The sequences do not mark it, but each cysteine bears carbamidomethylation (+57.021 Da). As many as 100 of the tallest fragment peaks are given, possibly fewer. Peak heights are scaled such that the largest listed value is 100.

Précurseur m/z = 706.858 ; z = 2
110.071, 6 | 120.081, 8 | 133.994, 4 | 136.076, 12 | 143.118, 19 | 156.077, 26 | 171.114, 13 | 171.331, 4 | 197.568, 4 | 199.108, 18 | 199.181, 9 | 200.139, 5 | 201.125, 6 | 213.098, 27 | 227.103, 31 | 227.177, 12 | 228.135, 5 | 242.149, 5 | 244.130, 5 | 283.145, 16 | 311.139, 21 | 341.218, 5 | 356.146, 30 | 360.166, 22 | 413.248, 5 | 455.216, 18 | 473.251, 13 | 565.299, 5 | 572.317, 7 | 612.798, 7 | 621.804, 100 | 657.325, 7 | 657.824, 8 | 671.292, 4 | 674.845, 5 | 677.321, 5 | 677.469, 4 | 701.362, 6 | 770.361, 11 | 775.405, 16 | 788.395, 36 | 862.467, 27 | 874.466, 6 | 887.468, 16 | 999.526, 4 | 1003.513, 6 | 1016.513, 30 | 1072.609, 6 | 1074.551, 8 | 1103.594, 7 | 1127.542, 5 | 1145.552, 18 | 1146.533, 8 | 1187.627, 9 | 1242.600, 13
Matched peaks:
621.804 y(11)++
788.395 y(7)
227.103 int. PE
356.146 int. PEE
1016.513 y(9)
213.098 y(2)
156.077 y(1)
360.166 y(3)
143.118 a(2)
1145.552 y(10)
199.108 int. PE-CO
455.216 int. PEEV
887.468 y(8)
473.251 y(4)
171.114 b(2)
1242.600 y(11)
120.081 immonium F
657.824 y(12)++ iso1
572.317 y(5)
657.325 y(12)++
612.798 y(11)-H2O++
701.362 y(6)
110.071 immonium H
1127.542 y(10)-H2O
671.292 int. PEEVSE
Best match: VAPEEVSEVIFGH - confident
Mods: none | Formula: C64H97N15O21 | Calculated mass: 1411.6983 Da | Share of listed intensity explained: 67%

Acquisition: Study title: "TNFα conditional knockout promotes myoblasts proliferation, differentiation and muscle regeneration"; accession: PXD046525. Source species: Mus musculus. Recorded for this sample: material: primary myoblasts; genotype: floxed control (Tnf flox); time: 2 days differentiation; extract: cytoplasmic protein fraction. The proteins had been digested by trypsin. Tandem mass spectra were obtained on Orbitrap Exploris 480 by means of HCD fragmentation.